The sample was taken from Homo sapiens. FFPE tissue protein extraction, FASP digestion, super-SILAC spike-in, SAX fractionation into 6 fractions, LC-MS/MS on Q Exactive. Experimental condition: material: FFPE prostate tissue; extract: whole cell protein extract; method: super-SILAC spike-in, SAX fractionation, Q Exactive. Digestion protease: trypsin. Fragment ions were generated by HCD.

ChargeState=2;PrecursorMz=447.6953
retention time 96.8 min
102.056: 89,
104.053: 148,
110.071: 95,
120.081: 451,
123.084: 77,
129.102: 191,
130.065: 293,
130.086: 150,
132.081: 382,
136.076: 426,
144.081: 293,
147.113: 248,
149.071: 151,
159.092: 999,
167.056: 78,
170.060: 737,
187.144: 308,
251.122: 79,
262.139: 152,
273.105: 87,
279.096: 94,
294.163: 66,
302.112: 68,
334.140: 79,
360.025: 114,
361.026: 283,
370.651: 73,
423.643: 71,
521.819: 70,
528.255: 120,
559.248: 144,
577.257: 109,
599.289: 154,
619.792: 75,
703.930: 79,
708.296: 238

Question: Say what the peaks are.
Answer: 147.113 (y1 +K) | 262.139 (y2 +D) | 577.257 (y4 +EW) | 708.296 (y5 +M) | 129.102 (y1-H2O) | 130.086 (y1-NH3) | 559.248 (y4-H2O) | 102.056 (immonium E) | 104.053 (immonium M) | 159.092 (immonium W)

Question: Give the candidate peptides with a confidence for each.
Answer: WMEWDK
Reliability: 0.95
Lower-ranked matches: none

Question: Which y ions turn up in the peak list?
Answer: y1, y2, y4 and y5.

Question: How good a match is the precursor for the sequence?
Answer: Using the theoretical m/z of 447.6944, one obtains an error of +2.1 ppm.